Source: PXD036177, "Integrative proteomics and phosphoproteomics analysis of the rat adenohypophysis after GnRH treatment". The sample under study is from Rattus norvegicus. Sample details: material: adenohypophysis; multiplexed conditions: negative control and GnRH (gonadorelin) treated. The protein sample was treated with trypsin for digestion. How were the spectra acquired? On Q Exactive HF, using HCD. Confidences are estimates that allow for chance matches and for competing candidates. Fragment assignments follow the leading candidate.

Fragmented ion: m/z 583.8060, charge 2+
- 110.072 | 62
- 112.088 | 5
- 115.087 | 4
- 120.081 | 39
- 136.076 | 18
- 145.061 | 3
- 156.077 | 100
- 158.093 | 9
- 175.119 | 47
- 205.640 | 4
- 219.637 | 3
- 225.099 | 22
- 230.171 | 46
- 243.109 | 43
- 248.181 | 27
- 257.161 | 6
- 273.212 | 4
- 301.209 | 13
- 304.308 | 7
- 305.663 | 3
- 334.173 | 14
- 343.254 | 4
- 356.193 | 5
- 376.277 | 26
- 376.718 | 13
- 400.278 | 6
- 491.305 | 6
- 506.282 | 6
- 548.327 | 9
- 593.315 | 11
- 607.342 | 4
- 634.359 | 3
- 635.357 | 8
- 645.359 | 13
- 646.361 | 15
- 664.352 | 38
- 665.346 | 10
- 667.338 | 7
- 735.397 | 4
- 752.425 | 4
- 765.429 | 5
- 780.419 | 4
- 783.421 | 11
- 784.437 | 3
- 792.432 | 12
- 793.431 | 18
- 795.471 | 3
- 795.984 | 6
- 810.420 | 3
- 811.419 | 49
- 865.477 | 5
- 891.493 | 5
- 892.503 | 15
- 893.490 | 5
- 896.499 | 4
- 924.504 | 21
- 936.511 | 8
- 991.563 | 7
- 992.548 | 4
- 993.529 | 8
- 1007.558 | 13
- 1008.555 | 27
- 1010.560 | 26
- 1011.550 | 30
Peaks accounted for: {"110.072": "immonium H", "120.081": "immonium F", "156.077": "y1", "225.099": "y2-H2O", "230.171": "intact tag", "243.109": "y2", "356.193": "y3", "506.282": "b2", "593.315": "b3", "664.352": "b4", "783.421": "a5", "811.419": "b5", "924.504": "b6", "993.529": "b7-H2O"}
Assignment: (tmt)-FESAFLSH, very high, 99%
Modified residues: a TMT 6/10/11-plex tag on the N-terminus
Chemical formula: C52[13C]4H80N11[15N]O15
Error: +0.3 ppm
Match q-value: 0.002
Observed mass: 1165.597 Da
Order taken from the database: F1-E2